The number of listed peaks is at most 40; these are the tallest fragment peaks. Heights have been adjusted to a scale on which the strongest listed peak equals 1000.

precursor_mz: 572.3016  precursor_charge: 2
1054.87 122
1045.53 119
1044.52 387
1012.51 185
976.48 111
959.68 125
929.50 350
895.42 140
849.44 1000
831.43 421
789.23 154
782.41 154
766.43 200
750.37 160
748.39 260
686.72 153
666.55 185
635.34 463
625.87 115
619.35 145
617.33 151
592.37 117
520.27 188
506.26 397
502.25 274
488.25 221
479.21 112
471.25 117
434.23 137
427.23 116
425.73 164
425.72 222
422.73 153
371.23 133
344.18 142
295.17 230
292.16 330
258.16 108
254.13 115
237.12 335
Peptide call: VDYKLETYL (confident)
Elemental formula: C54H82N10O17
Matched intensity: 53%
Backbone bonds with an ion: 8 of 8
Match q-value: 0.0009
Protein: COP9 signalosome complex subunit 4 (Cops4, O88544)
Neutral mass: 1142.589 Da
Ions assigned: int(YK) = 292.16 | y2 = 295.17 | int(LET) = 344.18 | int(KLE) = 371.23 | b4-H2O = 488.25 | b4 = 506.26 | int(DYKL) = 520.27 | b5 = 619.35 | b6 = 748.39 | y6 = 766.43 | b7-H2O = 831.43 | b7 = 849.44 | y7 = 929.50 | b8 = 1012.51 | y8 = 1044.52

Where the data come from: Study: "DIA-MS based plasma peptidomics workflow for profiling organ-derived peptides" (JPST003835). The sample is from Mus musculus. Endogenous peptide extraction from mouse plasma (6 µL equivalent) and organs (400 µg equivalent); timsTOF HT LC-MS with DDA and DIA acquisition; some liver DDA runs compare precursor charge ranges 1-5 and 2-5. Recorded for this sample: material: plasma; extract: endogenous peptide extract. No protease digestion was performed before the peptides were measured. Mass spectrometer used: timsTOF HT.